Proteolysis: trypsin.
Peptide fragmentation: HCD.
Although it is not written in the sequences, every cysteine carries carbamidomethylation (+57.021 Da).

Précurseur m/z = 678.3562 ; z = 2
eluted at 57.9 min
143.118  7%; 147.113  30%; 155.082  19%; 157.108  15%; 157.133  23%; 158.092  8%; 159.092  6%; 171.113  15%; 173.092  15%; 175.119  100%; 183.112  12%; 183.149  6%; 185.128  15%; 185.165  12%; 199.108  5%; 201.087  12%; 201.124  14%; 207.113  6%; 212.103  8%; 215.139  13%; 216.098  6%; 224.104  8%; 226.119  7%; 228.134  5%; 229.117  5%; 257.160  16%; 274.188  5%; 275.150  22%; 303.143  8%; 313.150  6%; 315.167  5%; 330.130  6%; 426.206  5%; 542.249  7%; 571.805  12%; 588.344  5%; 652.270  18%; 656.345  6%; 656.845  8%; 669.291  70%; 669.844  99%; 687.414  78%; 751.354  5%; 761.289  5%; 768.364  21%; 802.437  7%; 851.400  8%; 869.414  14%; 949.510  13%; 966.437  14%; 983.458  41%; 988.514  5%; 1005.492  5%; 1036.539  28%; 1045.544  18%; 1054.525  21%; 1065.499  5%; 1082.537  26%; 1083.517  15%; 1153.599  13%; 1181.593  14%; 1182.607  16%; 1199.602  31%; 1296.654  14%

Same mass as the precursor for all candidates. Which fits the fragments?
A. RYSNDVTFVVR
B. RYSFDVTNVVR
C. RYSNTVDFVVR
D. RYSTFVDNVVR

Candidate B. Matched b and y ions by option: 8 for A, 14 for B, 8 for C and 9 for D.

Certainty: very strong
Assigned peaks:
mz,ion
157.108,y1-H2O
158.092,y1-NH3
175.119,y1
183.112,int VT-H2O
201.124,int VT
216.098,int TN
257.160,y2-NH3
274.188,y2
303.143,b2-NH3
315.167,int VTN
426.206,b7-H2O(2+)
588.344,y5
652.270,b5-NH3
669.291,b5
669.844,precursor-NH3(2+)
687.414,y6
768.364,b6
802.437,y7
851.400,b7-H2O
869.414,b7
949.510,y8
966.437,b8-NH3
983.458,b8
1036.539,y9
1054.525,a9
1065.499,b9-NH3
1082.537,b9
1153.599,a10
1181.593,b10
1199.602,y10